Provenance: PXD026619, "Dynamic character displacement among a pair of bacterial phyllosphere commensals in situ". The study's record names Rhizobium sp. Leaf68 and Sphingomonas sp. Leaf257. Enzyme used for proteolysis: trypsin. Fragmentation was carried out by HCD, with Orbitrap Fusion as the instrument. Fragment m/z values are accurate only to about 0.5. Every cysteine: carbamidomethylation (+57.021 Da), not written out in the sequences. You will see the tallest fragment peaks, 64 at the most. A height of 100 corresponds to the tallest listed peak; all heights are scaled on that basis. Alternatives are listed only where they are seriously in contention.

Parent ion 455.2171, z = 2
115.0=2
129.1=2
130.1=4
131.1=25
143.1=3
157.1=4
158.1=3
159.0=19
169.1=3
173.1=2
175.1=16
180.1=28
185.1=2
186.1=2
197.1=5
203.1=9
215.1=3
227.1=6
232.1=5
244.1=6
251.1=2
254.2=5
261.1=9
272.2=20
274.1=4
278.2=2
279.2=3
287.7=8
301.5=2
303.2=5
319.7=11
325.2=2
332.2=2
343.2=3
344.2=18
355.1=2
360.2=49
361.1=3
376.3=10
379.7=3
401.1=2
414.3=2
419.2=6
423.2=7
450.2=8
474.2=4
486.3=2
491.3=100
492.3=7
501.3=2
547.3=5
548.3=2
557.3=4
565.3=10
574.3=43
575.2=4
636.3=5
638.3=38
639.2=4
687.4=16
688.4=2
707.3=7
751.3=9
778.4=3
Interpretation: SALM(ox)MGAGR (prob. 99%)
PTMs: oxidation on M4
Calculated monoisotopic mass: 908.4208 Da
Matched intensity: 60%
Bonds covered: 7 of 8
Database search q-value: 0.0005
Fragment annotation:
- 131.1: a2
- 157.1: y1-H2O
- 159.0: b2
- 175.1: y1
- 215.1: y2-NH3
- 232.1: y2
- 244.1: a3
- 254.2: b3-H2O
- 272.2: b3
- 303.2: y3
- 319.7: y6 2+
- 343.2: y4-NH3
- 360.2: y4
- 361.1: y4 13C
- 376.3: y7 2+
- 401.1: b4-H2O
- 419.2: b4
- 474.2: y5-NH3
- 491.3: y5
- 492.3: y5 13C
- 638.3: y6
- 639.2: y6 13C
- 707.3: a8
- 751.3: y7